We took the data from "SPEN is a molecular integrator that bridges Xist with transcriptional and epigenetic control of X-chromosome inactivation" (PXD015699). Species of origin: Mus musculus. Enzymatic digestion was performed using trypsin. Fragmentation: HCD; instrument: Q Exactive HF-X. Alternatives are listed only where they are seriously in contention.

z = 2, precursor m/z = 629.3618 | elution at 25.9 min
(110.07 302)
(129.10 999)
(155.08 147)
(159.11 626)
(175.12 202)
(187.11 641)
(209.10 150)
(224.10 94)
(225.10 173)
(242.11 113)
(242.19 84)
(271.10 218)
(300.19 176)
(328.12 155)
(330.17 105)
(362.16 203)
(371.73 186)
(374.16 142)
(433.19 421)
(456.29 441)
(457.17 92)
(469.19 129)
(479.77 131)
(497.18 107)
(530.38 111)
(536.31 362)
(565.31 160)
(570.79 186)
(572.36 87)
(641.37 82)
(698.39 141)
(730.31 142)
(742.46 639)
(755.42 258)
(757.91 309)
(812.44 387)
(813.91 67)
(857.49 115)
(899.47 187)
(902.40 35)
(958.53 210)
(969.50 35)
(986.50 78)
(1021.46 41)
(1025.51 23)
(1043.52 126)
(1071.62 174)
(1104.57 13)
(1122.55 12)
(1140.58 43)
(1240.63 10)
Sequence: SVLTDPDKVRK
Probability: 99%
Elemental formula: C54H96N16O18
Calculated monoisotopic mass: 1256.7089 Da
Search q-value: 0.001
Species: Mus musculus
Observed mass: 1256.709 Da
Order not shown by the fragments: S1-V2, P6-D7, K8-K11
Fragment assignments:
(110.07 302) <?>
(129.10 999) <y1-H2O>
(155.08 147) <?>
(159.11 626) <a2>
(175.12 202) <?>
(187.11 641) <b2>
(209.10 150) <?>
(224.10 94) <?>
(225.10 173) <?>
(242.11 113) <?>
(242.19 84) <?>
(271.10 218) <?>
(300.19 176) <b3>
(328.12 155) <?>
(330.17 105) <int. LTD>
(362.16 203) <?>
(371.73 186) <y6^2>
(374.16 142) <?>
(433.19 421) <?>
(456.29 441) <?>
(457.17 92) <?>
(469.19 129) <?>
(479.77 131) <y8^2>
(497.18 107) <?>
(530.38 111) <y4>
(536.31 362) <y9^2>
(565.31 160) <?>
(570.79 186) <?>
(572.36 87) <?>
(641.37 82) <?>
(698.39 141) <?>
(730.31 142) <?>
(742.46 639) <y6>
(755.42 258) <?>
(757.91 309) <?>
(812.44 387) <?>
(813.91 67) <?>
(857.49 115) <y7>
(899.47 187) <?>
(902.40 35) <?>
(958.53 210) <y8>
(969.50 35) <?>
(986.50 78) <?>
(1021.46 41) <?>
(1025.51 23) <?>
(1043.52 126) <?>
(1071.62 174) <y9>
(1104.57 13) <?>
(1122.55 12) <?>
(1140.58 43) <?>
(1240.63 10) <?>
Looks chimeric with: SHHAPMSPGSSGGGGQPLAR, charge 3, m/z 629.97; its peaks: y1 175.12, b2 225.10, b3 362.16, b4 433.19, y4 456.29, y6 641.37, y7 698.39, y8 755.42, y9 812.44, y10 899.47, b9 902.40, y11 986.50, y12 1043.52, y13 1140.58